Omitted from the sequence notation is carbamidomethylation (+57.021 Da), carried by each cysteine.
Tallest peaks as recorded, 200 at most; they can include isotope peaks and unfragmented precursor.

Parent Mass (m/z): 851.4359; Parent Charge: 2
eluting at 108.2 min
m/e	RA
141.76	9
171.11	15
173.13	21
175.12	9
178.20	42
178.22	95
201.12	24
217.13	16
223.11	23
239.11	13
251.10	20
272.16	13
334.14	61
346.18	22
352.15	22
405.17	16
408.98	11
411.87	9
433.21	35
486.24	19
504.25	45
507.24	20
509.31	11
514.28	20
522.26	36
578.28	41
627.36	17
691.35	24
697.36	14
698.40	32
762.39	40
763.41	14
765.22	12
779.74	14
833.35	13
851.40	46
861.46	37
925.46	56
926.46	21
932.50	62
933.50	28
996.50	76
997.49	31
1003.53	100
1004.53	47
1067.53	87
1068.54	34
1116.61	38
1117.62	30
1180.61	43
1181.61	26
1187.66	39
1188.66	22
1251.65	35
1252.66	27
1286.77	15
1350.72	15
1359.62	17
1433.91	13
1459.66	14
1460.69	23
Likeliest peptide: SYTVAIAAYALAQM[Oxidation]GR - 99%
Mods: oxidation on M14; Chemical formula: C75H120N20O23S; Theoretical neutral mass: 1700.8556 Da; Bonds covered: 12 of 15; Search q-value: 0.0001; Order not fixed by the main ion series: S1-Y2, Q13-G15
What each peak is: y10-CH4SO+ at 1003.53, y10+ at 1067.53, y9+ at 996.50, y9-CH4SO+ at 932.50, b3-H2O+ at 334.14, y8+ at 925.46, y10-CH4SO+ isotope at 1004.53, b5-H2O+ at 504.25, y11+ at 1180.61, y5+ at 578.28, y7+ at 762.39, y12-CH4SO+ at 1187.66, y11-CH4SO+ at 1116.61, y8-CH4SO+ at 861.46, b5+ at 522.26, y12+ at 1251.65, b4-H2O+ at 433.21, y10+ isotope at 1068.54, y7-CH4SO+ at 698.40, y9+ isotope at 997.49, y11-CH4SO+ isotope at 1117.62, y9-CH4SO+ isotope at 933.50, y12+ isotope at 1252.66, y11+ isotope at 1181.61, y6+ at 691.35, internal TV at 201.12, a2+ at 223.11, b3+ at 352.15, y12-CH4SO+ isotope at 1188.66, internal TV-CO at 173.13, y8+ isotope at 926.46, b2+ at 251.10, y4+ at 507.24, y5-CH4SO+ at 514.28, y6-CH4SO+ at 627.36, internal VA at 171.11, y13+ at 1350.72, internal TVA at 272.16, y1+ at 175.12

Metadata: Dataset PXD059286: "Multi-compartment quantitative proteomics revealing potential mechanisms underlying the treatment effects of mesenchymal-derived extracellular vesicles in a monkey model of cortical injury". The sample under study is from Macaca mulatta. The sample: material: depleted plasma; health: cortical injury of primary motor cortex; time: 14 days after injury (before second infusion). Enzymatic digestion was performed using trypsin. Peptides were fragmented with HCD and the spectra were recorded on Orbitrap Fusion Lumos.